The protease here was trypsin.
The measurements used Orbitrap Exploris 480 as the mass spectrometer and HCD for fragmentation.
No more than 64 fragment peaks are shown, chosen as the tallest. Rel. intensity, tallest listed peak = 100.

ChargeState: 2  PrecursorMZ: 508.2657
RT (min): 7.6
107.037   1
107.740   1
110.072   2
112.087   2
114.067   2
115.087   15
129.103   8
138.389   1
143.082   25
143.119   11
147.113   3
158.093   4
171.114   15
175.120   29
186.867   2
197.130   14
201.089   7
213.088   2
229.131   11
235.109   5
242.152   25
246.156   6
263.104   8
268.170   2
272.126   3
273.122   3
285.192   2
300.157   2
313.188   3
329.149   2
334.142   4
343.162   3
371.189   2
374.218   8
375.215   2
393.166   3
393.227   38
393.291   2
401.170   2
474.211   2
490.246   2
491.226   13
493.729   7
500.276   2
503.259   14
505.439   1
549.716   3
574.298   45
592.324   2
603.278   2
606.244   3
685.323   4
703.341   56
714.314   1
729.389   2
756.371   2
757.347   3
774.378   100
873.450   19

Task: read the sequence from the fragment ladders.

Precursor m/z 508.2657 at 2+ works out to 1014.517 Da neutral mass.

The y ladder begins at 19.018 (water plus a proton) and is read from the C-terminus:
y1 175.120: +156.102 = R
y2 246.156: +71.036 = A
y3 374.218: +128.062 = Q
y4 503.259: +129.041 = E
y5 574.298: +71.039 = A
y6 703.341: +129.043 = E
y7 774.378: +71.037 = A
y8 873.450: +99.072 = V
The whole peptide (MH+) lies 142.07 above the last y ion, matching tentatively A + A

Take a proton (1.007) as the start and read the b series from the N-terminus:
b2 143.082: +142.075 = tentatively A + A
b3 242.152: +99.070 = V
b4 313.188: +71.036 = A

Sequence with mass gaps: <142.075>VAEAEQAR.

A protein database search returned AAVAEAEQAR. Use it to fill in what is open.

142.075: AA, 142.074 by calculation
Calculated mass 1014.509 Da; observed 1014.517 Da.

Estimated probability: 99%
Fragment matches: y(7) 774.378 | y(6) 703.341 | y(5) 574.298 | y(1) 175.120 | b(2) 143.082 | b(3) 242.152 | y(8) 873.450 | a(2) 115.087 | int AV 171.114 | y(4) 503.259 | int AV-CO 143.119 | y(2)-NH3 229.131 | y(3) 374.218 | int AE 201.089 | y(2) 246.156 | y(1)-NH3 158.093 | b(4) 313.188 | int AEA 272.126 | y(7)-NH3 757.347 | a(4) 285.192 | y(7)-H2O 756.371 | int VAE 300.157 | int AEQ 329.149 | R-NH3 immonium 112.087 | int AEAE 401.170